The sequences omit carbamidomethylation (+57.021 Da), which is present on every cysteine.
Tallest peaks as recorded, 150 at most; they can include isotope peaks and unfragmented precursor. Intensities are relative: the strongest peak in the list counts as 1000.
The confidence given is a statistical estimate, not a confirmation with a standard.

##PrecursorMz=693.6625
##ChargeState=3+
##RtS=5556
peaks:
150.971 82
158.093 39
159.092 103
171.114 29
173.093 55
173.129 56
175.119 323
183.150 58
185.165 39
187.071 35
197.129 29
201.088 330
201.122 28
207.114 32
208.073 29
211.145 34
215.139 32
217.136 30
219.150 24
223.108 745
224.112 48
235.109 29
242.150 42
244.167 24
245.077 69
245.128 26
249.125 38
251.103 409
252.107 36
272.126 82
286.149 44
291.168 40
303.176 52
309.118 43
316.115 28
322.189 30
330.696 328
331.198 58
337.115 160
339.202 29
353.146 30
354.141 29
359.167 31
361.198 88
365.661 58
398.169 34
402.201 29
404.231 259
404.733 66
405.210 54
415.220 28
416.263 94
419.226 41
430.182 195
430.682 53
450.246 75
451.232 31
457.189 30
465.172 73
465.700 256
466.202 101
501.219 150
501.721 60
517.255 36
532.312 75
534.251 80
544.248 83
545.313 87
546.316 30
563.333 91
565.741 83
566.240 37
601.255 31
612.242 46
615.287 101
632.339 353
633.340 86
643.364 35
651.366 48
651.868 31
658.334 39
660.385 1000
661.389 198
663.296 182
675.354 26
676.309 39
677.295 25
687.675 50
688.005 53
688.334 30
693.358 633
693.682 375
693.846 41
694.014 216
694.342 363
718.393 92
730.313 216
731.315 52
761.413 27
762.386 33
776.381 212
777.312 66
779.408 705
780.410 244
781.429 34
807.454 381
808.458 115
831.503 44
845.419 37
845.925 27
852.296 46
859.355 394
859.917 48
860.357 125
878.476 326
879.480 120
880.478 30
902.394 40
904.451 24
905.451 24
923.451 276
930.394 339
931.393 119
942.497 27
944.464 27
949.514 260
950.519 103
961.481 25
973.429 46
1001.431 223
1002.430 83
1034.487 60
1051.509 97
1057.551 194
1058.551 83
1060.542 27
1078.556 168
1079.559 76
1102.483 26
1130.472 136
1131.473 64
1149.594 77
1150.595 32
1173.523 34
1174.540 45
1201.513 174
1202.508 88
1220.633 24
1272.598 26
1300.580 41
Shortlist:
#1 RSDANADEAAEAVFSELQR: firm, 99%
Error: -0.4 ppm
Matched intensity: 44%
Bond coverage: 14 of 18
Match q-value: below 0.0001
Measured neutral mass: 2077.966 Da
Order taken from the database: R1-D3, A4-N5, S15-E16
Labelled peaks: 158.093 (y1-NH3); 171.114 (internal AV); 173.093 (internal EA-CO); 175.119 (y1); 187.071 (internal DA); 201.088 (internal EA); 207.114 (internal FS-CO); 235.109 (internal FS); 242.150 (internal LQ); 245.077 (internal DE); 272.126 (internal EAA); 286.149 (y2-NH3); 303.176 (y2); 316.115 (internal ADE); 359.167 (b3); 365.661 (b7++); 416.263 (y3); 430.182 (b8++); 430.682 (b8++ isotope); 457.189 (b9-NH3++); 465.700 (b9++); 466.202 (b9++ isotope); 501.219 (b10++); 501.721 (b10++ isotope); 544.248 (b5); 565.741 (b11++); 566.240 (b11++ isotope); 601.255 (b12++); 615.287 (b6); 632.339 (y5); 633.340 (y5 isotope); 730.313 (b7); 731.315 (b7 isotope); 762.386 (y6-NH3); 779.408 (y6); 780.410 (y6 isotope); 859.355 (b8); 860.357 (b8 isotope); 878.476 (y7); 879.480 (y7 isotope); 880.478 (y7 2nd isotope); 902.394 (a9); 930.394 (b9); 931.393 (b9 isotope); 949.514 (y8); 950.519 (y8 isotope); 1001.431 (b10); 1002.430 (b10 isotope); 1060.542 (y9-H2O); 1078.556 (y9); 1079.559 (y9 isotope); 1102.483 (a11); 1130.472 (b11); 1131.473 (b11 isotope); 1149.594 (y10); 1150.595 (y10 isotope); 1173.523 (a12); 1201.513 (b12); 1202.508 (b12 isotope); 1220.633 (y11); 1300.580 (b13)

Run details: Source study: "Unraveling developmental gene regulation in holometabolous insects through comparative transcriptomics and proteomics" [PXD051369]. Organism(s): Bombyx mori. Sample details: material: whole animal; time: pupa, day 3 post-pupation; stage: pupa. Protease used: trypsin. Mass spectrometer Orbitrap Exploris 480, fragmentation HCD.